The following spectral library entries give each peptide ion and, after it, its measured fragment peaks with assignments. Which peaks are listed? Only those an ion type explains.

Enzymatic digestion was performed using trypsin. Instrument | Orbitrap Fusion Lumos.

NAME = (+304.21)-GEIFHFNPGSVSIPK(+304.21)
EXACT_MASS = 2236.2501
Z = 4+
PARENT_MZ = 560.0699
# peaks
{110.071, 0.09} [imm H]
{274.690, 0.45} [y2²⁺]
{305.214, 0.08} [whole tag]
{444.748, 0.30} [b5²⁺]
{451.319, 0.33} [y1]
{518.281, 0.21} [b6²⁺]
{548.372, 1.00} [y2]
{575.303, 0.92} [b7²⁺]
{604.363, 0.09} [b3]
{643.827, 0.05} [b9-NH3²⁺]
{652.340, 0.20} [b9²⁺]
{686.851, 0.29} [b10-H2O²⁺]
{695.858, 0.12} [b10²⁺]
{736.387, 0.05} [b11-H2O²⁺]
{751.430, 0.30} [b4]
{779.900, 0.15} [b12-H2O²⁺]
{780.389, 0.12} [b12-NH3²⁺]
{888.488, 0.11} [b5]
{1007.563, 0.04} [a6]
{1035.560, 0.05} [b6]
{1149.594, 0.10} [b7]
//
P(correct): 99%

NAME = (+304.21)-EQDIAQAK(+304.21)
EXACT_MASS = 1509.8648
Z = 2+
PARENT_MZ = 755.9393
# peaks
{305.214, 0.14} [whole tag]
{406.262, 0.06} [a1]
{434.257, 0.48} [b1]
{451.320, 0.55} [y1]
{522.357, 0.54} [y2]
{534.322, 0.03} [a2]
{562.313, 0.17} [b2]
{633.390, 0.09} [y3-NH3]
{650.415, 0.33} [y3]
{677.342, 1.00} [b3]
{721.453, 0.56} [y4]
{746.933, 0.16} [parent-H2O²⁺]
{747.423, 0.15} [parent-NH3²⁺]
{762.430, 0.10} [a4]
{790.427, 0.47} [b4]
{817.509, 0.05} [y5-NH3]
{834.533, 0.34} [y5]
{861.463, 0.49} [b5]
{949.565, 0.15} [y6]
{961.527, 0.09} [a6]
{989.522, 0.65} [b6]
{1060.556, 0.38} [b7]
{1077.618, 0.18} [y7]
//
P(correct): 99%

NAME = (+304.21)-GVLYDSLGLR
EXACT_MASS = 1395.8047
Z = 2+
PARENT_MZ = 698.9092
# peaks
{175.119, 0.16} [y1]
{258.145, 0.02} [internal-SLG]
{271.176, 0.03} [y2-NH3]
{279.097, 0.03} [internal-YD]
{305.214, 0.05} [whole tag]
{328.197, 0.08} [y3-NH3]
{345.223, 0.03} [y3]
{362.236, 0.09} [b1]
{392.180, 0.02} [internal-LYD]
{433.310, 0.04} [a2]
{441.280, 0.02} [y4-NH3]
{458.307, 0.04} [y4]
{461.303, 0.16} [b2]
{527.328, 0.03} [y5-H2O]
{528.313, 0.03} [y5-NH3]
{545.339, 1.00} [y5]
{546.393, 0.02} [a3]
{574.387, 0.17} [b3]
{643.338, 0.02} [y6-NH3]
{660.366, 0.05} [y6]
{689.903, 0.06} [parent-H2O²⁺]
{737.450, 0.08} [b4]
{823.431, 0.06} [y7]
{852.477, 0.27} [b5]
{921.494, 0.05} [b6-H2O]
{936.511, 0.09} [y8]
{939.508, 0.14} [b6]
{1024.597, 0.02} [a7]
{1034.581, 0.01} [b7-H2O]
{1035.580, 0.05} [y9]
{1052.592, 0.04} [b7]
{1109.616, 0.12} [b8]
//
P(correct): 99%

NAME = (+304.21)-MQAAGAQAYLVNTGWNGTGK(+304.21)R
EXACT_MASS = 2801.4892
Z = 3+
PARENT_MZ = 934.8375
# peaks
{305.213, 0.27} [whole tag]
{408.259, 0.18} [a1]
{436.254, 0.88} [b1]
{564.314, 0.79} [b2]
{635.350, 0.72} [b3]
{640.850, 0.16} [y9²⁺]
{697.874, 0.16} [y10²⁺]
{706.387, 0.90} [b4]
{747.403, 0.22} [y11²⁺]
{763.407, 0.43} [b5]
{803.951, 0.22} [y12²⁺]
{822.507, 0.32} [y5]
{834.443, 0.98} [b6]
{885.478, 0.18} [y13²⁺]
{929.165, 0.88} [parent-NH3³⁺]
{962.504, 0.49} [b7]
{1020.545, 0.16} [y16²⁺]
{1033.540, 0.58} [b8]
{1049.064, 0.22} [y17²⁺]
{1049.564, 0.38} [y17²⁺ isotope]
{1162.620, 0.16} [y8-NH3]
{1175.612, 0.28} [y20-NH3²⁺]
{1179.651, 0.74} [y8]
{1196.598, 0.31} [b9]
{1197.605, 0.38} [b9 isotope]
{1263.678, 0.19} [y9-NH3]
{1280.701, 0.44} [y9]
{1394.746, 1.00} [y10]
{1493.816, 0.54} [y11]
{1606.897, 0.58} [y12]
{1769.966, 0.26} [y13]
{1840.994, 0.22} [y14]
//
P(correct): 99%

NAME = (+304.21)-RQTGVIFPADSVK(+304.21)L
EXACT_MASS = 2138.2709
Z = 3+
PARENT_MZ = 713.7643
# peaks
{305.214, 0.43} [whole tag]
{423.758, 0.54} [b5²⁺]
{480.301, 1.00} [b6²⁺]
{553.836, 0.79} [b7²⁺]
{564.404, 0.94} [y2]
{638.380, 0.16} [y9-H2O²⁺]
{663.470, 0.14} [y3]
{695.393, 0.34} [b10²⁺]
{695.893, 0.39} [b10²⁺ isotope]
{750.506, 0.37} [y4]
{818.518, 0.29} [a5]
{829.484, 0.17} [b5-NH3]
{846.510, 0.25} [b5]
{865.533, 0.30} [y5]
{931.605, 0.38} [a6]
{959.596, 0.38} [b6]
{1033.624, 0.56} [y7]
{1078.666, 0.45} [a7]
{1106.663, 0.45} [b7]
//
P(correct): 99%

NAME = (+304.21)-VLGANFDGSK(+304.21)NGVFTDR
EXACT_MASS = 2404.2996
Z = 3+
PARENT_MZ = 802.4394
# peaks
{175.119, 0.54} [y1]
{305.214, 0.38} [whole tag]
{376.288, 0.41} [a1]
{391.194, 0.12} [y3]
{404.282, 1.00} [b1]
{517.367, 0.39} [b2]
{574.390, 0.21} [b3]
{645.425, 0.19} [b4]
{692.879, 0.74} [y10²⁺]
{693.382, 0.78} [y10²⁺ isotope]
{694.352, 0.16} [y6]
{759.470, 0.15} [b5]
{808.390, 0.21} [y7]
{1001.518, 0.31} [y16²⁺]
{1021.565, 0.38} [b7]
{1384.750, 0.26} [y10]
//
P(correct): 99%